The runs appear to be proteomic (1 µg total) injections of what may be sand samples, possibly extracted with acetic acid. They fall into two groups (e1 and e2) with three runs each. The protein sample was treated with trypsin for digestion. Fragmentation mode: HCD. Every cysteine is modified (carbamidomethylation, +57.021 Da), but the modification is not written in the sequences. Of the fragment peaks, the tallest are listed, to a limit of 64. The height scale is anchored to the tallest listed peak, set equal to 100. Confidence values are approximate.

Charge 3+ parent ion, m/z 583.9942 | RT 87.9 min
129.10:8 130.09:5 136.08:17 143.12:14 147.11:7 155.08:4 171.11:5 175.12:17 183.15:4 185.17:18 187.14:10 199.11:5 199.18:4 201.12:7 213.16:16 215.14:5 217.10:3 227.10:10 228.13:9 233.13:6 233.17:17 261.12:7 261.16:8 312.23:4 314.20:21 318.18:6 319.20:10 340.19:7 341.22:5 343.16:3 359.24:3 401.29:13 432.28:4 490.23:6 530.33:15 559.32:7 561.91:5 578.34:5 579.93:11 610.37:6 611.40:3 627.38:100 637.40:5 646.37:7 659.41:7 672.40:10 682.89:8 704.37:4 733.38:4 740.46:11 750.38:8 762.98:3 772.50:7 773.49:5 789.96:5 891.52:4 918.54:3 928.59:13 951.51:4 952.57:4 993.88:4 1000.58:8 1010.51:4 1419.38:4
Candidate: FLFGIGDPYIPELIR (almost certain)
Calculated monoisotopic mass: 1748.9501 Da
Error: +6.1 ppm
Measured neutral mass: 1748.961 Da
Fragment annotation:
175.12	y1+ +R
401.29	y3+ +LI
530.33	y4+ +E
627.38	y5+ +P
314.20	y5++
740.46	y6+ +I
1000.58	y8+ +PY
261.16	b2+ +FL
578.34	b5+ +FGI
750.38	b7+ +GD
1010.51	b9+ +PY
233.17	a2+
143.12	GI-CO internal
171.11	GI internal
199.11	PE-CO internal
227.10	PE internal
228.13	GIG internal
233.13	PY-CO internal
261.12	PY internal
318.18	LFG internal
340.19	IPE internal
343.16	GIGD internal
136.08	Imm-Y